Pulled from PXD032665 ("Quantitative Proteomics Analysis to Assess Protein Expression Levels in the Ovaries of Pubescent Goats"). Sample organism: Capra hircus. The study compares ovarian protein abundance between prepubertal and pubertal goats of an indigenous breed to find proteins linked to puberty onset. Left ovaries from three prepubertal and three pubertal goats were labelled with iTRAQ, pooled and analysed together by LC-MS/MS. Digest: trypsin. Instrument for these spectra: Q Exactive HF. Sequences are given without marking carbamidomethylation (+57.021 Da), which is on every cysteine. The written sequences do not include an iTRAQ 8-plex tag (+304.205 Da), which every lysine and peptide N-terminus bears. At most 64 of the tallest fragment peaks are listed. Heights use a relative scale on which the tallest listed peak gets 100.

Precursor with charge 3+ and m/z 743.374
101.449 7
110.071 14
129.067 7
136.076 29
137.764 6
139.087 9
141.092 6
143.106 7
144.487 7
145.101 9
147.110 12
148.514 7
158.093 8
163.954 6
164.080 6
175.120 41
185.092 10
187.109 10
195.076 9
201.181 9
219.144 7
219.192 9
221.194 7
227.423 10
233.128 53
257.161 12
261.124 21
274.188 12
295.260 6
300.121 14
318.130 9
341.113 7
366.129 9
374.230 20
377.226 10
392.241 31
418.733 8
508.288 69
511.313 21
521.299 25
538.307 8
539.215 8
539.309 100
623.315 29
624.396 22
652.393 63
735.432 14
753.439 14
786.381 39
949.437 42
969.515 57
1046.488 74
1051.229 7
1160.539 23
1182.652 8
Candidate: SFITTDVNPYYDSFVR
Confidence: 0.99
Other possibilities: none close
Mods: only the fixed ones | Elemental formula: C96[13C]7H150N23[15N]O31 | Matched intensity: 78% | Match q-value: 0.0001 | Measured neutral mass: 2227.100 Da | Order not shown by the fragments: T5-D6, S13-F14
Interpreted peaks:
immonium Y 136.076
y1-NH3+ 158.093
y1+ 175.120
int. PY-CO 233.128
y2-NH3+ 257.161
int. PY 261.124
y2+ 274.188
int. TTD-H2O 300.121
int. TTD 318.130
int. YDS 366.129
b1+ 392.241
y4+ 508.288
a2+ 511.313
b2-H2O+ 521.299
int. PYYD 539.215
b2+ 539.309
y5+ 623.315
a3+ 624.396
b3+ 652.393
b4-H2O+ 735.432
b4+ 753.439
y6+ 786.381
y7+ 949.437
b6+ 969.515
y8+ 1046.488
y9+ 1160.539
b8+ 1182.652